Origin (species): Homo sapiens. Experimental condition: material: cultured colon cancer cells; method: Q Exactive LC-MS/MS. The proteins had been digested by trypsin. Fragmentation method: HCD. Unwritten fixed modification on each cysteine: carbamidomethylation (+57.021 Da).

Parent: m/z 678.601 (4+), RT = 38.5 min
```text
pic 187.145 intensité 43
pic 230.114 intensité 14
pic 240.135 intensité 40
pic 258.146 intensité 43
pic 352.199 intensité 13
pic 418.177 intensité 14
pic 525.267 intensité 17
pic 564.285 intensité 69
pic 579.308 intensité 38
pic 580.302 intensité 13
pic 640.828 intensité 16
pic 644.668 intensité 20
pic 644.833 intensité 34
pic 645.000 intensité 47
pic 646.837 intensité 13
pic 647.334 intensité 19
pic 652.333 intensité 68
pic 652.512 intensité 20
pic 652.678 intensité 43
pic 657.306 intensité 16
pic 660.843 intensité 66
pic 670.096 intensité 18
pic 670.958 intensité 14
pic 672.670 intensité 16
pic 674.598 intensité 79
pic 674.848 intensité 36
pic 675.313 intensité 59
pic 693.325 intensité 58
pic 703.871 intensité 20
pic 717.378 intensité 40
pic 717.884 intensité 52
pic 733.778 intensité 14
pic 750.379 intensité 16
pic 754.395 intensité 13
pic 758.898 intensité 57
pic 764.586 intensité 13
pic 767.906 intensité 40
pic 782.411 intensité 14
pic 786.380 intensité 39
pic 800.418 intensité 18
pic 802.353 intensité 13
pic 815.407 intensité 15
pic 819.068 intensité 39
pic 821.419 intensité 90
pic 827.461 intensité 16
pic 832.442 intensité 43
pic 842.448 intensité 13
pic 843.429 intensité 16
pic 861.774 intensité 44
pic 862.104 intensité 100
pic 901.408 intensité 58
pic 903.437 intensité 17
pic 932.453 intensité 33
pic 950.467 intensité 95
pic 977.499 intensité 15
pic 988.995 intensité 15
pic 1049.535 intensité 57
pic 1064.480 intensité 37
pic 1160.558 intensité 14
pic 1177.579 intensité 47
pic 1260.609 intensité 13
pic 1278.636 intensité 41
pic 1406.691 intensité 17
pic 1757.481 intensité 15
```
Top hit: KKVENTRWDYLTQVEKECKEK
Assignment confidence: firm, 99%
Elemental formula: C118H191N33O38S
Monoisotopic mass: 2710.3749 Da
Intensity explained: 57%
Cleavages seen: 11 of 20
Observed mass: 2710.375 Da
Explained peaks: 564.285 is y4, 693.325 is y5, 821.419 is y6, 950.467 is y7, 1049.535 is y8, 525.267 is y8^2+, 1177.579 is y9, 1278.636 is y10, 819.068 is y19^3+, 861.774 is y20^3+, 579.308 is b9^2+, 660.843 is b10^2+, 717.378 is b11^2+, 767.906 is b12^2+, 258.146 is y2-H2O, 675.313 is y5-H2O, 932.453 is y7-H2O, 1160.558 is y9-NH3, 580.302 is y9-H2O^2+, 1260.609 is y10-H2O, 652.333 is b10-NH3^2+, 758.898 is b12-H2O^2+, 230.114 is internal-TQ, 418.177 is internal-KEC, 717.884 is b11^2+ M+1, 862.104 is y20^3+ M+1